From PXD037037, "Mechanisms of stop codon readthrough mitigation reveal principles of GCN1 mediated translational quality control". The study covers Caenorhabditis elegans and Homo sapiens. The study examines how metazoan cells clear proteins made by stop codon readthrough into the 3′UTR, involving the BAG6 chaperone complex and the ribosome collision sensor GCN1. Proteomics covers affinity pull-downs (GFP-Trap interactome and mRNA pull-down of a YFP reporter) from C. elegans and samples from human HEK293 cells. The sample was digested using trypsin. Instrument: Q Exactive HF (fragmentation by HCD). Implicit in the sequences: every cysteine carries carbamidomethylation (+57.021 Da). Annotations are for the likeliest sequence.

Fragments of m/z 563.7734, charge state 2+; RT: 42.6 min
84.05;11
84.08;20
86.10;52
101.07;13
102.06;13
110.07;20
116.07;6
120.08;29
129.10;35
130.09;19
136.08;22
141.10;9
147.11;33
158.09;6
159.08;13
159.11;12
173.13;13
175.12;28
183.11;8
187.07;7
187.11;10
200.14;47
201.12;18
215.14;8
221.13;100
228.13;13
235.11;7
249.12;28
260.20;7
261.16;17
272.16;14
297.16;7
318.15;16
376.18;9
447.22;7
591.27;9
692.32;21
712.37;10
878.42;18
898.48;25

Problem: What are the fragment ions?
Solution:
| m/z | ion |
|---|---|
| 84.08 | immonium K-NH3 |
| 120.08 | immonium F |
| 129.10 | y1-H2O |
| 130.09 | y1-NH3 |
| 147.11 | y1 |
| 159.08 | int TG |
| 159.11 | int SV-CO |
| 173.13 | int VT-CO |
| 183.11 | int VT-H2O |
| 187.07 | int AD |
| 187.11 | int SV |
| 201.12 | int VT |
| 221.13 | a2 |
| 235.11 | int FS |
| 249.12 | b2 |
| 261.16 | y2 |
| 318.15 | b3-H2O |
| 376.18 | y3 |
| 447.22 | y4 |
| 591.27 | y6 |
| 692.32 | y7 |
| 878.42 | y9 |

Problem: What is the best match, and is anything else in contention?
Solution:
1) TFSVTGSADNK 0.99

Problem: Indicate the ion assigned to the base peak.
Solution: The ion observed at m/z 221.13 is a2. It represents the first 2 residues (TF), charge 1+, minus CO.

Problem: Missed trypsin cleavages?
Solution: No.

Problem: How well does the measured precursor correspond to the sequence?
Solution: Theoretical m/z 563.7724; mass error +1.8 ppm.